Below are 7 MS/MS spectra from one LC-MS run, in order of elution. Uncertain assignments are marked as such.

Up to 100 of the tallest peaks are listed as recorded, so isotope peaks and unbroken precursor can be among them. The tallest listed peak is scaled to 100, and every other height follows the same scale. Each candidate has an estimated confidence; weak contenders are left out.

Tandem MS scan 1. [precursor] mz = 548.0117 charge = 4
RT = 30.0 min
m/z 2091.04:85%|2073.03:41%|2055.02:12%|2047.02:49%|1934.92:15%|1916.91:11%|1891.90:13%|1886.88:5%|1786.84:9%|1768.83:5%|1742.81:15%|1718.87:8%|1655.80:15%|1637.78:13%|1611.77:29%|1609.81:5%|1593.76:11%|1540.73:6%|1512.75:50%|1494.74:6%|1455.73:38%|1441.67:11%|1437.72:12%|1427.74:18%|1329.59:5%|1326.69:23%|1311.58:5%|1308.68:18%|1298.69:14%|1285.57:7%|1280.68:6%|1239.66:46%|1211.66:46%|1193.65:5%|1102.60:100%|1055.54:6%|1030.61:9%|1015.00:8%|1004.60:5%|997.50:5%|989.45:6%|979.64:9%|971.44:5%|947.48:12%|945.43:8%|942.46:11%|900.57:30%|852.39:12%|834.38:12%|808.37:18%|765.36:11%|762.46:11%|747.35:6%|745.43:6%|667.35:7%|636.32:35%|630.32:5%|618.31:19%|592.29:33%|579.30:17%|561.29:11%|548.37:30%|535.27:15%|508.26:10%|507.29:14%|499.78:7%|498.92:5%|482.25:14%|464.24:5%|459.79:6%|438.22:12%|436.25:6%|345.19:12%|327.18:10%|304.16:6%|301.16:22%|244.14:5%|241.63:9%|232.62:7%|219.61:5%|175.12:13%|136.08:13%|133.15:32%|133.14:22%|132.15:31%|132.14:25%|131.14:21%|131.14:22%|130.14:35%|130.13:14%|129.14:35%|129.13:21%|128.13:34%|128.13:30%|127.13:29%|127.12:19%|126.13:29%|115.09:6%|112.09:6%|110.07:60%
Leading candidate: [+304.2071]-MAVRPQDHSEGPHTS[+79.9663]R (0.95)
PTMs: a TMTpro tag on the N-terminus and phosphorylation on S15
Calculated monoisotopic mass: 2188.0169 Da
Bonds covered: 10 of 15
Protein: Receptor-type tyrosine-protein phosphatase N2 (Ptprn2, Q63475)
Neutral mass: 2188.018 Da
Interpreted peaks: 175.12 (y1); 436.25 (b1); 507.29 (b2); 762.46 (b4); 1102.60 (b7); 1239.66 (b8); 1326.69 (b9); 1455.73 (b10); 1512.75 (b11); 1609.81 (b12); 244.14 (y2-H3PO4); 345.19 (y3-H3PO4); 482.25 (y4-H3PO4); 241.63 (y4-H3PO4++); 579.30 (y5-H3PO4); 636.32 (y6-H3PO4); 765.36 (y7-H3PO4); 852.39 (y8-H3PO4); 989.45 (y9-H3PO4); 1329.59 (y12-H3PO4); 1655.80 (y15-H3PO4); 745.43 (b4-NH3); 1308.68 (b9-H2O); 1437.72 (b10-H2O); 1494.74 (b11-H2O); 1211.66 (a8); 1298.69 (a9); 1427.74 (a10); 110.07 (Imm-H); 112.09 (Imm-R-NH3); 126.13 (reporter ion); 127.12 (reporter ion); 127.13 (reporter ion); 128.13 (reporter ion); 128.13 (reporter ion); 129.13 (reporter ion); 129.14 (reporter ion); 130.13 (reporter ion); 130.14 (reporter ion); 131.14 (reporter ion); 131.14 (reporter ion); 132.14 (reporter ion); 132.15 (reporter ion); 133.14 (reporter ion); 133.15 (reporter ion)

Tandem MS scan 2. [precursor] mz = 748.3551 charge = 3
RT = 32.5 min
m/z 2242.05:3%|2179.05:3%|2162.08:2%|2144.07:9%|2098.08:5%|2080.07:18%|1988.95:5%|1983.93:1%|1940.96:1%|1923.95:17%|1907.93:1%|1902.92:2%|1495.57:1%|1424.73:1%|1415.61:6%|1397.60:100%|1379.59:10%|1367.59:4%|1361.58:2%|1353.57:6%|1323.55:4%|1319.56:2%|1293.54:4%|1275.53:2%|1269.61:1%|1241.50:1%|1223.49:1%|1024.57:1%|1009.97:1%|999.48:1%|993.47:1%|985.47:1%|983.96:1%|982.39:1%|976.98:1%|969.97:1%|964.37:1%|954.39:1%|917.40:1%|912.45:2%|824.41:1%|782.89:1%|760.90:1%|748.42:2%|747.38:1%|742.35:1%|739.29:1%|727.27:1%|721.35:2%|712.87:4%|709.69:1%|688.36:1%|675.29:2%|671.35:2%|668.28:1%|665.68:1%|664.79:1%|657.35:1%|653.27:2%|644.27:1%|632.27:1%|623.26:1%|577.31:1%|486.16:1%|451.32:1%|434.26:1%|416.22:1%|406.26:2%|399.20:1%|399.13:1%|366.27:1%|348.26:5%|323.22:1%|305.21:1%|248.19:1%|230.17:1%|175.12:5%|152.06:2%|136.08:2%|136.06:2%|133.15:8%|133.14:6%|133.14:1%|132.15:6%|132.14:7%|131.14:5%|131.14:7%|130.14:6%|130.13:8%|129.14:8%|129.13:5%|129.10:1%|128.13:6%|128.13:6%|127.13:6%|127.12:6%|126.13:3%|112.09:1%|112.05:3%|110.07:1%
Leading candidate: [+304.2071]-EM[+15.9949]AS[+79.9663]PSSESNESK[+304.2071]R (0.55)
Neutral mass: 2242.043 Da
Interpreted peaks: 175.12 (y1); 1024.57 (y6); 577.31 (y7++); 1424.73 (y10); 712.87 (y10++); 434.26 (b1); 782.89 (y12-H3PO4++); 721.35 (b4-H3PO4); 406.26 (a1); 742.35 (parent-H2O+++); 112.09 (Imm-R-NH3); 305.21 (intact tag); 126.13 (reporter ion); 127.12 (reporter ion); 127.13 (reporter ion); 128.13 (reporter ion); 128.13 (reporter ion); 129.13 (reporter ion); 129.14 (reporter ion); 130.13 (reporter ion); 130.14 (reporter ion); 131.14 (reporter ion); 131.14 (reporter ion); 132.14 (reporter ion); 132.15 (reporter ion); 133.14 (reporter ion); 133.14 (reporter ion); 133.15 (reporter ion)

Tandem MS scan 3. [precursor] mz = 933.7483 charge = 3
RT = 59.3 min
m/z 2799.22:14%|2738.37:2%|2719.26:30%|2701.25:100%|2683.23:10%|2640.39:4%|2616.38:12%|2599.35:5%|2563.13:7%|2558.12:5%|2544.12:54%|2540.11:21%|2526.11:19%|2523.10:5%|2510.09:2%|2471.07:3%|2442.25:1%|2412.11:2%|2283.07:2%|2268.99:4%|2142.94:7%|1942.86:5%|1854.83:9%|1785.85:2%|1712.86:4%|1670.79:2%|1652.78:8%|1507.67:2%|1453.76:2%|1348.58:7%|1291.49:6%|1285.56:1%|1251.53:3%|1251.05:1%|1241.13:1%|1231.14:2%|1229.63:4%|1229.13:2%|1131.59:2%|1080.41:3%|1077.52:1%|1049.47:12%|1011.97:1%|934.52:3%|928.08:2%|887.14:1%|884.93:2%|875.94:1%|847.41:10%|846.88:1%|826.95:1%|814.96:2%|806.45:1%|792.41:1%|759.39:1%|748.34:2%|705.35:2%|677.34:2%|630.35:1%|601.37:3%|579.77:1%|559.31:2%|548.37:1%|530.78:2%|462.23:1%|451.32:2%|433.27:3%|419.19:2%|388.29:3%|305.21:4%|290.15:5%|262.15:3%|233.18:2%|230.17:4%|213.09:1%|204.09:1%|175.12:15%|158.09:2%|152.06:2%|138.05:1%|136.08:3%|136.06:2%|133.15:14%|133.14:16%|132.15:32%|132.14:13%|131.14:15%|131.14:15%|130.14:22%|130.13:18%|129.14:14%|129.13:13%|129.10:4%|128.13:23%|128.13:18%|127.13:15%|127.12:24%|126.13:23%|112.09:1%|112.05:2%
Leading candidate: [+304.2071]-QGS[+79.9663]AESYTSRPSDSDVSLEEDR (0.95)
PTMs: a TMTpro tag on the N-terminus and phosphorylation on S3
Calculated monoisotopic mass: 2798.2204 Da
Bonds covered: 12 of 21
Protein: Voltage-dependent L-type calcium channel subunit beta-1 (Cacnb1, P54283)
Neutral mass: 2798.223 Da
Interpreted peaks: 175.12 (y1); 290.15 (y2); 419.19 (y3); 748.34 (y6); 847.41 (y7); 1049.47 (y9); 1251.53 (y11); 1348.58 (y12); 846.88 (y15++); 1942.86 (y17); 2142.94 (y19); 433.27 (b1); 2510.09 (b20); 158.09 (y1-NH3); 2268.99 (y21-H3PO4); 559.31 (b3-H3PO4); 630.35 (b4-H3PO4); 759.39 (b5-H3PO4); 677.34 (b10-H3PO4++); 1652.78 (b13-H3PO4); 1854.83 (b15-H3PO4); 1077.52 (b18-H3PO4++); 2283.07 (b19-H3PO4); 2412.11 (b20-H3PO4); 928.08 (parent-NH3+++); 2799.22 (parent); 112.09 (Imm-R-NH3); 136.08 (Imm-Y); 305.21 (intact tag); 126.13 (reporter ion); 127.12 (reporter ion); 127.13 (reporter ion); 128.13 (reporter ion); 128.13 (reporter ion); 129.13 (reporter ion); 129.14 (reporter ion); 130.13 (reporter ion); 130.14 (reporter ion); 131.14 (reporter ion); 131.14 (reporter ion); 132.14 (reporter ion); 132.15 (reporter ion); 133.14 (reporter ion); 133.15 (reporter ion)

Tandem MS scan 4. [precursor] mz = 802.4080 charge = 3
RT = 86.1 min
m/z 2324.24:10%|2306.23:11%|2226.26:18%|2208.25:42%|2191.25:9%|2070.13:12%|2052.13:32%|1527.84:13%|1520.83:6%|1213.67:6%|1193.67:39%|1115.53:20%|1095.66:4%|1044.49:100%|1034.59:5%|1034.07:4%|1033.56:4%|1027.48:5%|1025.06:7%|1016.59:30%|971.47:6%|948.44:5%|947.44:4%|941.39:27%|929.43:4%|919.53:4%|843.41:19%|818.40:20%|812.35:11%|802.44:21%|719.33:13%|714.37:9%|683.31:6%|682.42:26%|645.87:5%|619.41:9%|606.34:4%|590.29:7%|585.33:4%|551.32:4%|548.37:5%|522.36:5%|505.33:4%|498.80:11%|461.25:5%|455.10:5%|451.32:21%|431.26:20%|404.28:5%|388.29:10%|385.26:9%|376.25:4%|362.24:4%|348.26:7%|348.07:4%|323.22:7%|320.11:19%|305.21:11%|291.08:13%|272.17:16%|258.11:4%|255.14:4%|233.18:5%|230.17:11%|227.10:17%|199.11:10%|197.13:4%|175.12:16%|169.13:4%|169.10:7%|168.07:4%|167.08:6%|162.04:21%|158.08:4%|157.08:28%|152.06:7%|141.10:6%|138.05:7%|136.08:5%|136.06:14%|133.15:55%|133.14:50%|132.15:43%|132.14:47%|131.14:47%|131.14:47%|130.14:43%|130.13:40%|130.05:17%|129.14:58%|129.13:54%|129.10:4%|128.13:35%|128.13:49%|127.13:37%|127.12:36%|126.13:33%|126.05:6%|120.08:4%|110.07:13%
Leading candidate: [+304.2071]-K[+304.2071]GSDGAS[+79.9663]PPAS[+79.9663]PSIIPR (0.98)
PTMs: a TMTpro tag on the N-terminus, a TMTpro tag on K1, phosphorylation on S7 and phosphorylation on S11
Calculated monoisotopic mass: 2404.2050 Da
Bonds covered: 5 of 16
Protein: Mitogen-activated protein kinase kinase kinase 10 (Map3k10, D3ZG83)
Neutral mass: 2404.202 Da
Interpreted peaks: 175.12 (y1); 272.17 (y2); 385.26 (y3); 682.42 (y6); 498.80 (b4++); 255.14 (y2-NH3); 919.53 (y9-H3PO4); 1016.59 (y10-H3PO4); 1193.67 (b7-H3PO4); 645.87 (b8-H3PO4++); 305.21 (intact tag); 126.13 (reporter ion); 127.12 (reporter ion); 127.13 (reporter ion); 128.13 (reporter ion); 128.13 (reporter ion); 129.13 (reporter ion); 129.14 (reporter ion); 130.13 (reporter ion); 130.14 (reporter ion); 131.14 (reporter ion); 131.14 (reporter ion); 132.14 (reporter ion); 132.15 (reporter ion); 133.14 (reporter ion); 133.15 (reporter ion)

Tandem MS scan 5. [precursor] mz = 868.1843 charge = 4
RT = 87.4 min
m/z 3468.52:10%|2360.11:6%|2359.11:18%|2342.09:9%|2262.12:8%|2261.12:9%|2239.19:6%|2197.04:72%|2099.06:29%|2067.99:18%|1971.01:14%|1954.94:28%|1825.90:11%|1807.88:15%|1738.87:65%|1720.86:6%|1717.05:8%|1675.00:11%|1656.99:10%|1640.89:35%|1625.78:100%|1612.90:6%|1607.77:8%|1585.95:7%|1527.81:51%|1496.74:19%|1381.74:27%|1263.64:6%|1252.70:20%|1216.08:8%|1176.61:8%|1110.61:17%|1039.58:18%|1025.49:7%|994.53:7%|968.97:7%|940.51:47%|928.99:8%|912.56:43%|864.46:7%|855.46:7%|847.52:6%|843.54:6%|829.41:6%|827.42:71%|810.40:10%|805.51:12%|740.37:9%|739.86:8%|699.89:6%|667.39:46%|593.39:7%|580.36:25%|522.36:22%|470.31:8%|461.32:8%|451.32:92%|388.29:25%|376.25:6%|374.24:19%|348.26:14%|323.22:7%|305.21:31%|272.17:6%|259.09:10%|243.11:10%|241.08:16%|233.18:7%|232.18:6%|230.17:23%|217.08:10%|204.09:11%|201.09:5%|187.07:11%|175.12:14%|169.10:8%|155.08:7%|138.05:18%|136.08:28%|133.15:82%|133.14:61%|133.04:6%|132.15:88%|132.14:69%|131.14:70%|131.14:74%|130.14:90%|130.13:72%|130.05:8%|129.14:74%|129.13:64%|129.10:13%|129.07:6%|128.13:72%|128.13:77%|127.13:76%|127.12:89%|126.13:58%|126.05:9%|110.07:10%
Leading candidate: [+304.2071]-RPVSVS[+79.9663]PSSSQEISENQYAVIC[+57.0215]SEK[+304.2071] (0.95)
PTMs: a TMTpro tag on the N-terminus, phosphorylation on S6, carbamidomethylation on C22 and a TMTpro tag on K25
Calculated monoisotopic mass: 3468.7093 Da
Bonds covered: 15 of 24
Protein: Syntaxin-binding protein 5 (Stxbp5, Q9WU70)
Neutral mass: 3468.708 Da
Interpreted peaks: 451.32 (y1); 580.36 (y2); 667.39 (y3); 827.42 (y4); 940.51 (y5); 1039.58 (y6); 1110.61 (y7); 461.32 (b1); 843.54 (b5); 1496.74 (b11); 1625.78 (b12); 1738.87 (b13); 1825.90 (b14); 1954.94 (b15); 2197.04 (b17); 1216.08 (b19++); 810.40 (y4-NH3); 912.56 (b6-H3PO4); 1176.61 (b8-H2O); 1263.64 (b9-H2O); 699.89 (b11-H3PO4++); 739.86 (b11-H2O++); 1527.81 (b12-H3PO4); 1607.77 (b12-H2O); 1640.89 (b13-H3PO4); 1720.86 (b13-H2O); 1807.88 (b14-H2O); 864.46 (b14-H3PO4++); 928.99 (b15-H3PO4++); 968.97 (b15-H2O++); 1971.01 (b16-H3PO4); 2099.06 (b17-H3PO4); 2342.09 (b18-H2O); 217.08 (int SE); 243.11 (int NQ); 133.04 (Imm-C(cam)); 136.08 (Imm-Y); 305.21 (intact tag); 126.13 (reporter ion); 127.12 (reporter ion); 127.13 (reporter ion); 128.13 (reporter ion); 128.13 (reporter ion); 129.13 (reporter ion); 129.14 (reporter ion); 130.13 (reporter ion); 130.14 (reporter ion); 131.14 (reporter ion); 131.14 (reporter ion); 132.14 (reporter ion); 132.15 (reporter ion); 133.14 (reporter ion); 133.15 (reporter ion); 740.37 (b11-H2O++ isotope)

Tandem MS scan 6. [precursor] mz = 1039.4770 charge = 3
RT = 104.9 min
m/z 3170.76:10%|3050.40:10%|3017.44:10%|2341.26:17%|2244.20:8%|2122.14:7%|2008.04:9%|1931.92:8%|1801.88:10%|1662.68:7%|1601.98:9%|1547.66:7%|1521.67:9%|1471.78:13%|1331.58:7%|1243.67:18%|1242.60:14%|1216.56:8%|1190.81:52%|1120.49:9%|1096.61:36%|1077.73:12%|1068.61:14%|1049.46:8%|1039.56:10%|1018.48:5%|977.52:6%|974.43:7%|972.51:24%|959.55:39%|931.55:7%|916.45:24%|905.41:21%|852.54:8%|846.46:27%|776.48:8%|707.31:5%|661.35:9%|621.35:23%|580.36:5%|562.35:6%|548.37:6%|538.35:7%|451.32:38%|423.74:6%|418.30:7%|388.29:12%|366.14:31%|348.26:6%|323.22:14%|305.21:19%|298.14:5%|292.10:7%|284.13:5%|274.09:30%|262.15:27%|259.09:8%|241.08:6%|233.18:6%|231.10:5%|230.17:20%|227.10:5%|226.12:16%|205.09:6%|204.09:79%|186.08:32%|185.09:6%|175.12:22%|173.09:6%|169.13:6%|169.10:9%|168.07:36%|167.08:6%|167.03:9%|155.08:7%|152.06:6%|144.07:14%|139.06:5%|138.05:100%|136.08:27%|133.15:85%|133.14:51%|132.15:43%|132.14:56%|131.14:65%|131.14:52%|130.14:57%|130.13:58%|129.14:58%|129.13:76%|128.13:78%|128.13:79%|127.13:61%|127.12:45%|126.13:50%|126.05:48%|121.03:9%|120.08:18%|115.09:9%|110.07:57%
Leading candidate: [+304.2071]-SQTPQLHFLDTDDEIS[+79.9663]PTSWGDSR (0.99)
PTMs: a TMTpro tag on the N-terminus and phosphorylation on S16
Calculated monoisotopic mass: 3115.4096 Da
Bonds covered: 11 of 23
Protein: Telomerase-binding protein EST1A (Smg6, A6HGP2)
Neutral mass: 3115.409 Da
Interpreted peaks: 175.12 (y1); 262.15 (y2); 707.31 (y6); 905.41 (y8); 621.35 (b3); 846.46 (b5); 959.55 (b6); 1096.61 (b7); 1243.67 (b8); 1471.78 (b10); 1931.92 (b14); 974.43 (y9-H3PO4); 1216.56 (y11-H3PO4); 1331.58 (y12-H3PO4); 1547.66 (y14-H3PO4); 1662.68 (y15-H3PO4); 931.55 (a6); 1068.61 (a7); 110.07 (Imm-H); 120.08 (Imm-F); 305.21 (intact tag); 126.13 (reporter ion); 127.12 (reporter ion); 127.13 (reporter ion); 128.13 (reporter ion); 128.13 (reporter ion); 129.13 (reporter ion); 129.14 (reporter ion); 130.13 (reporter ion); 130.14 (reporter ion); 131.14 (reporter ion); 131.14 (reporter ion); 132.14 (reporter ion); 132.15 (reporter ion); 133.14 (reporter ion); 133.15 (reporter ion)

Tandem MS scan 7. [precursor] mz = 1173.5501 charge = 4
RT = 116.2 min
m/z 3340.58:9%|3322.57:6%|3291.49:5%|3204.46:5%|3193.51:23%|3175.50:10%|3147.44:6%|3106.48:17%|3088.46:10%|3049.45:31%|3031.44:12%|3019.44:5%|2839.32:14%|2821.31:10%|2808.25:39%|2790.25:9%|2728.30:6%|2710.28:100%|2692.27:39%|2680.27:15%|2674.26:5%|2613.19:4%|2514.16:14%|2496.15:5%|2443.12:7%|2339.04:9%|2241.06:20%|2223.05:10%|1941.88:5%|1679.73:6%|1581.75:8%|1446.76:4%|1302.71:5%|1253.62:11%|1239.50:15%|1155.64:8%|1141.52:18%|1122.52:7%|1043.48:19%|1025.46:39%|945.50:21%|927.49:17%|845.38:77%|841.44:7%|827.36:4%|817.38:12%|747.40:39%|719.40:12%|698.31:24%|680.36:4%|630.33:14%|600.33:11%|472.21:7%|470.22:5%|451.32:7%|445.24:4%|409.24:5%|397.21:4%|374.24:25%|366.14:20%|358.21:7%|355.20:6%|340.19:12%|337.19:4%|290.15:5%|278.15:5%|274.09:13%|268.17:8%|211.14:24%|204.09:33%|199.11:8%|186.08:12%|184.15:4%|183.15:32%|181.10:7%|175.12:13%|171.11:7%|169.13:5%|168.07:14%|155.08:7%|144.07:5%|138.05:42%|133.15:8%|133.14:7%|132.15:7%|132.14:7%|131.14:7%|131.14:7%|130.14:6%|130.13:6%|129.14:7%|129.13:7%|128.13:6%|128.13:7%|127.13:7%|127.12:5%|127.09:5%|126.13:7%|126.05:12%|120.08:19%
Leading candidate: [+304.2071]-S[+79.9663]PEFPTPLFSGPLEPVASDSVLSEGSPLTEPEESS[+79.9663]PSRDR (0.70) / [+304.2071]-S[+79.9663]PEFPTPLFSGPLEPVASDSVLSEGSPLTEPEES[+79.9663]SPSRDR (0.25)
Protein: non-specific serine/threonine protein kinase (Srpk2, A0A8I6GM61)
Neutral mass: 4690.171 Da
Interpreted peaks, assuming the first: 175.12 (y1); 290.15 (y2); 630.33 (y5); 1239.50 (y10); 1679.73 (y14); 2339.04 (y21); 2808.25 (y26); 3147.44 (y29); 3204.46 (y30); 3291.49 (y31); 472.21 (b1); 698.31 (b3); 845.38 (b4); 1043.48 (b6); 1253.62 (b8); 1141.52 (y10-H3PO4); 1581.75 (y14-H3PO4); 1941.88 (y18-H3PO4); 2241.06 (y21-H3PO4); 2443.12 (y23-H3PO4); 2514.16 (y24-H3PO4); 2710.28 (y26-H3PO4); 2790.25 (y26-H2O); 2839.32 (y27-H3PO4); 3049.45 (y29-H3PO4); 3106.48 (y30-H3PO4); 3193.51 (y31-H3PO4); 3340.58 (y32-H3PO4); 600.33 (b3-H3PO4); 747.40 (b4-H3PO4); 827.36 (b4-H2O); 945.50 (b6-H3PO4); 1025.46 (b6-H2O); 1122.52 (b7-H2O); 1155.64 (b8-H3PO4); 1302.71 (b9-H3PO4); 1446.76 (b11-H3PO4); 817.38 (a4); 127.09 (int GP-CO); 155.08 (int GP); 171.11 (int VA); 181.10 (int PT-H2O); 183.15 (int PL-CO); 199.11 (int PT); 211.14 (int PL); 268.17 (int GPL); 340.19 (int PLE); 355.20 (int SGPL); 358.21 (int PLF); 397.21 (int GPLE); 409.24 (int PTPL); 445.24 (int PLFS); 470.22 (int PVASD); 120.08 (Imm-F); 126.13 (reporter ion); 127.12 (reporter ion); 127.13 (reporter ion); 128.13 (reporter ion); 128.13 (reporter ion); 129.13 (reporter ion); 129.14 (reporter ion); 130.13 (reporter ion); 130.14 (reporter ion); 131.14 (reporter ion); 131.14 (reporter ion); 132.14 (reporter ion); 132.15 (reporter ion); 133.14 (reporter ion); 133.15 (reporter ion); 184.15 (int PL-CO isotope)

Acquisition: The sample was taken from Rattus norvegicus. Recorded for this sample: material: hippocampus; time: aged (70 weeks old at start); extract: phosphopeptide enrichment; tmt mix: ethanol gavage and water gavage rats; fraction: 11. The proteins underwent trypsin digestion. The instrument used was Q Exactive HF.